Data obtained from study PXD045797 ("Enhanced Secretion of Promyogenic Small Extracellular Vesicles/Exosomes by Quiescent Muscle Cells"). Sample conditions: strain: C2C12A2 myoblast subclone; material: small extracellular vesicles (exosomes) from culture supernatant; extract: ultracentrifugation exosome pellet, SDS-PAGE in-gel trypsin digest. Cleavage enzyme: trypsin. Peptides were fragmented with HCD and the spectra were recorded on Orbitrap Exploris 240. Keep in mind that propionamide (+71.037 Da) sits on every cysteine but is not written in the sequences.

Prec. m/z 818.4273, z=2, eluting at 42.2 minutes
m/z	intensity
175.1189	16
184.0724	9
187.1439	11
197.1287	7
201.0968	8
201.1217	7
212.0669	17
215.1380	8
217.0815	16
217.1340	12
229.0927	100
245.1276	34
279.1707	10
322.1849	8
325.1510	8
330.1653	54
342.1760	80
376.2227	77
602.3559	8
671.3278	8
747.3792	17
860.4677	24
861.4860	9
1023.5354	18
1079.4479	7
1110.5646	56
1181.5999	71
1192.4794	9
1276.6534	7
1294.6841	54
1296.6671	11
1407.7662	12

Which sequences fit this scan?
1) NNLLASYIYYVFR 99%

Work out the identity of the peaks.
175.1189 is y1, 201.0968 is a2, 212.0669 is b2-17, 229.0927 is b2, 322.1849 is y2, 325.1510 is b3-17, 342.1760 is b3, 747.3792 is y5, 860.4677 is y6, 1023.5354 is y7, 1110.5646 is y8, 1181.5999 is y9, 1294.6841 is y10, 1296.6671 is b11-18, 1407.7662 is y11

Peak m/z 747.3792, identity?
The ion observed at m/z 747.3792 is y5. It represents the last 5 residues (YYVFR), charge 1+.